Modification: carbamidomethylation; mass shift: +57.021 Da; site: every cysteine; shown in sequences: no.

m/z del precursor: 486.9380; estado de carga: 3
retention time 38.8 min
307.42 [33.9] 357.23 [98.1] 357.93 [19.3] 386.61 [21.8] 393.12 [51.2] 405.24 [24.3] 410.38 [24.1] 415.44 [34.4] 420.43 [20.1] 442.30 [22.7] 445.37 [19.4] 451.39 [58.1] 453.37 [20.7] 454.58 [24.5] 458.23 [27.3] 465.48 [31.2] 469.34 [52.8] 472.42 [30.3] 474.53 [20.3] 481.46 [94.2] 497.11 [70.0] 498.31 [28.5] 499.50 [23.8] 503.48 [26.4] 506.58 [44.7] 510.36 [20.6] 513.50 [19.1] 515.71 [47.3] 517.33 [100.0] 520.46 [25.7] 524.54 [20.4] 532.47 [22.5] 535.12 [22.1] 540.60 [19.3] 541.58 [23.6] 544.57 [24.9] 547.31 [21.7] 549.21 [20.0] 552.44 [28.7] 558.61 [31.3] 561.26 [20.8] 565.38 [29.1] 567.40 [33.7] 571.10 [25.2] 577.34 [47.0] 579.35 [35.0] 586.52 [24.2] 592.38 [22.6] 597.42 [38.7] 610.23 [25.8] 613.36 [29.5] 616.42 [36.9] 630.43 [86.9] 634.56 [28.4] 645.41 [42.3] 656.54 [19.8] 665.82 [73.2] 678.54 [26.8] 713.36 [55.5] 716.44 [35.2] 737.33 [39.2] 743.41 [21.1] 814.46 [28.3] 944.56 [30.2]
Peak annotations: 420.43 is y3, 517.33 is y4, 645.41 is y5, 716.44 is y6, 415.44 is y7²⁺, 944.56 is y8, 665.82 is y12²⁺, 743.41 is b7, 814.46 is b8, 520.46 is b10²⁺, 630.43 is b6 or y11²⁺
ID: KASEVDLAKPLCK (99%)
Calculated monoisotopic mass: 1457.7912 Da | Precursor mass error: +0.7 ppm | Share of listed intensity explained: 22% | Bonds covered: 7 of 12 | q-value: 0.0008 | Source protein: Programmed cell death 6-interacting protein isoform X1 (PDCD6IP, A0ABM5GQJ2) | Taxon: Pogona vitticeps | Precursor neutral mass: 1457.792 Da | Residues whose order the peaks leave open: A2-V5, L11-K13

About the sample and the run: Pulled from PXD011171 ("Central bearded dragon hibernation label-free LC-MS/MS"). The sample comes from Pogona vitticeps. Protease used: trypsin. Spectra from Orbitrap Fusion Lumos. MS2 resolution: low (0.5 m/z tolerance).